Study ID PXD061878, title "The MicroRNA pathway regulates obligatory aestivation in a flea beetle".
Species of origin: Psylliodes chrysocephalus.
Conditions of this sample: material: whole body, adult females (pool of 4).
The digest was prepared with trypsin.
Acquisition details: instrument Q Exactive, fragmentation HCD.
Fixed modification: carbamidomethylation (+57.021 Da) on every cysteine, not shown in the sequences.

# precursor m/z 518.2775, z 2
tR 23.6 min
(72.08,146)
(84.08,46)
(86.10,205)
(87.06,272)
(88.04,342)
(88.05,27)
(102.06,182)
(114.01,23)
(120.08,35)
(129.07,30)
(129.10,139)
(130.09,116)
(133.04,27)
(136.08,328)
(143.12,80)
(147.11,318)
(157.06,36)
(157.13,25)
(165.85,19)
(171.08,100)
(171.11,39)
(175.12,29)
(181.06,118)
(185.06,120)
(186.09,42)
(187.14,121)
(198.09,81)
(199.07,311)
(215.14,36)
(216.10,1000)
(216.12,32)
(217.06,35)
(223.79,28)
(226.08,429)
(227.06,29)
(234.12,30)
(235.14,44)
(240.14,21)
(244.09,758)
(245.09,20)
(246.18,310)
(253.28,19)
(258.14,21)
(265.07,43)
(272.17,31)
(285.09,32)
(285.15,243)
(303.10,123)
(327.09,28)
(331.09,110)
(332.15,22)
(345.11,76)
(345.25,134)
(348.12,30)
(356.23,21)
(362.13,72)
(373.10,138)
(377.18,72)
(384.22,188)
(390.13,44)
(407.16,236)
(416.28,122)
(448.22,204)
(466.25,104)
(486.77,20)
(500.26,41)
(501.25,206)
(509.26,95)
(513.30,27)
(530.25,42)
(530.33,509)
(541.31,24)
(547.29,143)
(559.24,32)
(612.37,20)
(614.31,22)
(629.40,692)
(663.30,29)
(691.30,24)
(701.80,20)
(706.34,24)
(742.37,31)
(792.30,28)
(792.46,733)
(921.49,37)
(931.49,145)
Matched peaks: imm(V) (72.08); imm(K-NH3) (84.08); a1 (87.06); imm(E) (102.06); y1-H2O (129.10); y1-NH3 (130.09); imm(Y) (136.08); internal AV-CO (143.12); y1 (147.11); internal AV (171.11); internal NA (186.09); a2 (216.10); b2-H2O (226.08); b2-NH3 (227.06); b2 (244.09); y2 (246.18); internal VNA (285.15); y3 (345.25); internal YVN (377.18); internal VNAV (384.22); b3-NH3 (390.13); b3 (407.16); y4 (416.28); internal YVNA (448.22); y5-NH3 (513.30); y5 (530.33); y6-NH3 (612.37); y6 (629.40); b6 (691.30); y7 (792.46)
Match: NEYVNAVVK
Estimated confidence: confident
Other candidates: none close
Modified residues: none
Calculated mass: 1034.5397 Da
Precursor mass error: +0.8 ppm
Matched intensity: 67%
Bonds covered: 7 of 8
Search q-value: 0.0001
From protein: Vitellogenin (PSYICH_LOCUS4159, A0A9P0GA57)
Protein positions: 721-729
Residues the ladder does not order: N1-E2